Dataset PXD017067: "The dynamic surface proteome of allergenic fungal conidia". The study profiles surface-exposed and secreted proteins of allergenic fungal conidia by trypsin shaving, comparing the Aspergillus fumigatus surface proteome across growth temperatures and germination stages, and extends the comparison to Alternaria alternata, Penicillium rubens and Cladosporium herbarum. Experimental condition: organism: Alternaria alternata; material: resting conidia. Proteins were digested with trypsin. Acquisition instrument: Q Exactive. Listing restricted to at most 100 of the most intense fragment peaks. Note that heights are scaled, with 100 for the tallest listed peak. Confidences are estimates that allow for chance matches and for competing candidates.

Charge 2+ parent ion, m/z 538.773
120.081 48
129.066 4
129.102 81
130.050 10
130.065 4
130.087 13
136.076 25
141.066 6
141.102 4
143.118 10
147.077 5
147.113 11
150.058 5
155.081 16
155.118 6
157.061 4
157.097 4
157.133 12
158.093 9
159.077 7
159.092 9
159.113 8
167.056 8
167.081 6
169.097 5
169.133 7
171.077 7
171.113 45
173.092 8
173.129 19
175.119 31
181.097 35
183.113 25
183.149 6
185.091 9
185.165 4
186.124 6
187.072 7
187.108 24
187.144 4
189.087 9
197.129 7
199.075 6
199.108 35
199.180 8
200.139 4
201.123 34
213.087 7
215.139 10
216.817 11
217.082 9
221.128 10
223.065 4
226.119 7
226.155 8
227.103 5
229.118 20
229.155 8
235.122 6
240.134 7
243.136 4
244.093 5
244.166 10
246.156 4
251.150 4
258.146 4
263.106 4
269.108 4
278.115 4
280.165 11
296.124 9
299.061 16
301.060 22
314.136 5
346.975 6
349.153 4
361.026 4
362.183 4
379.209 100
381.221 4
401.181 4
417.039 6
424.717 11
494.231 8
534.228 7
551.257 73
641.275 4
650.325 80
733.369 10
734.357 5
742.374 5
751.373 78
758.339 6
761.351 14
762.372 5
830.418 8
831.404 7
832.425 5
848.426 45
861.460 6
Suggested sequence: IDPTVGDGFR [confident, 99%]
Modifications: none
Chemical formula: C47H73N13O16
Monoisotopic mass: 1075.5298 Da
Bond coverage: 7 of 9
Neutral mass: 1075.531 Da
Peptide ends: one end was not made by the enzyme
Order not shown by the fragments: I1-D2, G8-F9
Peak identities:
379.209,y3+
129.102,int. VG-CO
650.325,y6+
751.373,y7+
551.257,y5+
120.081,immonium F
848.426,y8+
171.113,int. PT-CO
199.108,int. PT
181.097,int. PT-H2O
201.123,a2+
175.119,y1+
229.118,b2+
424.717,y8++
733.369,y7-H2O+
158.093,y1-NH3+
296.124,int. DPT-H2O
185.091,int. DP-CO
494.231,y4+
830.418,y8-H2O+
213.087,int. DP
240.134,int. TVG-H2O
831.404,y8-NH3+
534.228,y5-NH3+
314.136,int. DPT
258.146,int. TVG
157.097,int. VG
362.183,y3-NH3+